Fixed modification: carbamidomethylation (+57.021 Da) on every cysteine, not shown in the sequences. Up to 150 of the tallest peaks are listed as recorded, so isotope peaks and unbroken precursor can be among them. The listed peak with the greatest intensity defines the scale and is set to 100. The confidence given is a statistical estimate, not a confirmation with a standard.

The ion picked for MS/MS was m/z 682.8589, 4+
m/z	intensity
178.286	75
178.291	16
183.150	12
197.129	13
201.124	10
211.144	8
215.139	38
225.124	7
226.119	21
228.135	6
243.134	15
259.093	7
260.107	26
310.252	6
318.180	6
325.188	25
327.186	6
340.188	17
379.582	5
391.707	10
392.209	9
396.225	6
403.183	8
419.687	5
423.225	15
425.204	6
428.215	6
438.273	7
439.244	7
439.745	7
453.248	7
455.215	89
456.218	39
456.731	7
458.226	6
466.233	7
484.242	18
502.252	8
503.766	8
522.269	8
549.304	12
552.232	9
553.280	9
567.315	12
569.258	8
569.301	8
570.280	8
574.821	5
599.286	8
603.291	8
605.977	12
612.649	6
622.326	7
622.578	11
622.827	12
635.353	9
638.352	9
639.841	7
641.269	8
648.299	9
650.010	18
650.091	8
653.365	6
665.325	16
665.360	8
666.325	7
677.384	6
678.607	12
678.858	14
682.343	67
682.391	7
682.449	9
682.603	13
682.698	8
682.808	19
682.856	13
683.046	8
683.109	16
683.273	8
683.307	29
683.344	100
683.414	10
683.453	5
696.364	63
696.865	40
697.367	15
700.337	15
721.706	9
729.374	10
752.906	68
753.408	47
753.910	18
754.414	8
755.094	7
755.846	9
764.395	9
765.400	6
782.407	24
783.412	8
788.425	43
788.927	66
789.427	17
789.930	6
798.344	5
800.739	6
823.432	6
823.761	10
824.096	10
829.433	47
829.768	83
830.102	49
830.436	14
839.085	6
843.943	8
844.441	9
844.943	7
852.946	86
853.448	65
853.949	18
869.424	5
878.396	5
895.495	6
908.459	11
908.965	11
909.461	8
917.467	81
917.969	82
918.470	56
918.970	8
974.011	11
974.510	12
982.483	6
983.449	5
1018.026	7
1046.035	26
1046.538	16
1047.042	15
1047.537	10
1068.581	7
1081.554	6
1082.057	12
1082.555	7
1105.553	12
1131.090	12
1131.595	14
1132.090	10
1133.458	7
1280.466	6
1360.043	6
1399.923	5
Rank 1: EIPQVAGSLEEALNELDLDREFLK - good
Modified residues: none | Error: +3.6 ppm | Share of listed intensity explained: 58% | Backbone bonds with an ion: 12 of 23 | Protein: Glutamine synthetase (glnA, P0A9C7) | Location: 407-430 | Protein's organism: Escherichia coli | Precursor neutral mass: 2727.406 Da | Order taken from the database: E1-I2, G7-S8, N14-E15, L16-K24
Matched peaks: [(215.14, "a2"), (225.12, "b2-H2O"), (228.14, "int. VAG"), (243.13, "b2"), (325.19, "int. PQV"), (340.19, "b3"), (396.23, "int. PQVA"), (428.22, "int. EALN"), (438.27, "int. IPQV"), (453.25, "int. PQVAG"), (549.30, "b5-H2O"), (567.32, "b5"), (574.82, "y9 2+"), (622.33, "y22 4+"), (622.58, "y22 4+ isotope"), (622.83, "y22 4+ 2nd isotope"), (638.35, "b6"), (678.61, "precursor-NH3 4+"), (678.86, "precursor-NH3 4+ isotope"), (682.86, "precursor 4+"), (683.11, "precursor 4+ isotope"), (696.36, "y11 2+"), (696.87, "y11 2+ isotope"), (697.37, "y11 2+ 2nd isotope"), (752.91, "y12 2+"), (753.41, "y12 2+ isotope"), (753.91, "y12 2+ 2nd isotope"), (754.41, "a8"), (764.40, "b8-H2O"), (765.40, "b8-H2O isotope"), (782.41, "b8"), (783.41, "b8 isotope"), (788.43, "y13 2+"), (788.93, "y13 2+ isotope"), (789.43, "y13 2+ 2nd isotope"), (789.93, "y13 2+ 3rd isotope"), (829.43, "y22 3+"), (829.77, "y22 3+ isotope"), (830.10, "y22 3+ 2nd isotope"), (830.44, "y22 3+ 3rd isotope"), (843.94, "y14-H2O 2+"), (844.44, "y14-H2O 2+ isotope"), (844.94, "y14-H2O 2+ 2nd isotope"), (852.95, "y14 2+"), (853.45, "y14 2+ isotope"), (853.95, "y14 2+ 2nd isotope"), (895.50, "b9"), (908.46, "y15-H2O 2+"), (908.97, "y15-H2O 2+ isotope"), (909.46, "y15-H2O 2+ 2nd isotope"), (917.47, "y15 2+"), (917.97, "y15 2+ isotope"), (918.47, "y15 2+ 2nd isotope"), (918.97, "y15 2+ 3rd isotope"), (974.01, "y16 2+"), (974.51, "y16 2+ isotope"), (1046.04, "y18 2+"), (1046.54, "y18 2+ isotope"), (1047.04, "y18 2+ 2nd isotope"), (1047.54, "y18 2+ 3rd isotope"), (1081.55, "y19 2+"), (1082.06, "y19 2+ isotope"), (1082.56, "y19 2+ 2nd isotope"), (1131.09, "y20 2+"), (1131.60, "y20 2+ isotope"), (1132.09, "y20 2+ 2nd isotope")]

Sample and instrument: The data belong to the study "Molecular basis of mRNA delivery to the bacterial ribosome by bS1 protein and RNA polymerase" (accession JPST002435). Derived from Escherichia coli. Conditions of this sample: fraction: peptide SEC fraction 7. enzyme=trypsin. For these measurements the instrument was Orbitrap Fusion Lumos and fragmentation was done by HCD.